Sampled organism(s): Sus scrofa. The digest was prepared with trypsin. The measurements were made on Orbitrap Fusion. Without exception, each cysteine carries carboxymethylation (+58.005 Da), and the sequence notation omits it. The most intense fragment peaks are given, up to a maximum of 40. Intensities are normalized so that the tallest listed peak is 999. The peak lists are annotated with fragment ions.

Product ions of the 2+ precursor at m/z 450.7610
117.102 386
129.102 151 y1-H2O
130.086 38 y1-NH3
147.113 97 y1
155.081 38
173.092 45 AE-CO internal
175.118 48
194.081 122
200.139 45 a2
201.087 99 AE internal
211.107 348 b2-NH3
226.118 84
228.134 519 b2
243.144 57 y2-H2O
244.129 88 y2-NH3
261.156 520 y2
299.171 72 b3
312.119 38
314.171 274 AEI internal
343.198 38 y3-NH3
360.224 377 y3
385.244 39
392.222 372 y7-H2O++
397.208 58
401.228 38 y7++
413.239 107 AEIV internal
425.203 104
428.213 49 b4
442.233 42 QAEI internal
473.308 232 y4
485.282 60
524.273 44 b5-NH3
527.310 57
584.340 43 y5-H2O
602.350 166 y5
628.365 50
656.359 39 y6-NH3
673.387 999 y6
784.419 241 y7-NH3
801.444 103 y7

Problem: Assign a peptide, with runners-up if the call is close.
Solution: VQAEIVNK
Match confidence: confident, 99%

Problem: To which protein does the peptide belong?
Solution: Cysteine rich secretory protein 3 (CRISP3, A0A8D1PUK4), residues 37 to 44.

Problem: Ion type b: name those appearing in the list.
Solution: b2, b3 and b4.